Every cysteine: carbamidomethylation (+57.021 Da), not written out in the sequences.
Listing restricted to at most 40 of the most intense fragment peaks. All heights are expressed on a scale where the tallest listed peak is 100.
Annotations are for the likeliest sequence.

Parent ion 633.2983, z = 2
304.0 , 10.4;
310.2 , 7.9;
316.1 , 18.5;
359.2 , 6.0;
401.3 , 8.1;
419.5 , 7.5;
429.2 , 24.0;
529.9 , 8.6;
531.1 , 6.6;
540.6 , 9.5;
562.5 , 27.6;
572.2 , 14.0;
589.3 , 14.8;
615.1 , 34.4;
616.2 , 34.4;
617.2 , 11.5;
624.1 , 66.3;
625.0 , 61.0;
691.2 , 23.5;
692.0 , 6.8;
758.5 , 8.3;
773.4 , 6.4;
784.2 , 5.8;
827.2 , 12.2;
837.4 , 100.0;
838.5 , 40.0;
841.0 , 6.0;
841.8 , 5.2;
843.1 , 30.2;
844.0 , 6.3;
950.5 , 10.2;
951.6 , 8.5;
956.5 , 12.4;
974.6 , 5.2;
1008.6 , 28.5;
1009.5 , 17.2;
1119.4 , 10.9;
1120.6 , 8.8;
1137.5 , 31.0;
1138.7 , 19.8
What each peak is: 316.1: b3; 419.5: y7++; 429.2: b4; 624.1: precursor-H2O++; 837.4: y7; 838.5: y7 M+1; 950.5: y8; 1119.4: b10
Sequences that fit:
* GEELPTYEEAK (fairly confident)
PTMs: none
Elemental formula: C55H84N12O22
Calculated monoisotopic mass: 1264.5823 Da
Mass error: -0.2 ppm
Explained intensity: 36%
Cleavages seen: 3 of 10
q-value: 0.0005
From protein: Angiomotin-like protein 2 (AMOTL2, Q9Y2J4)
Stretches of unproven order: G1-E3, P5-A10

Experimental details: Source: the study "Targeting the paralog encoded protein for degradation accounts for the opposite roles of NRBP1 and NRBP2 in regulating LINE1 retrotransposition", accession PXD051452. The origin of the sample is Homo sapiens. Experimental condition: strain: MCF-7; material: cells; extract: immunoprecipitate, in-gel trypsin digest. Digest: trypsin. The fragment scans are low resolution (about ±0.5 m/z).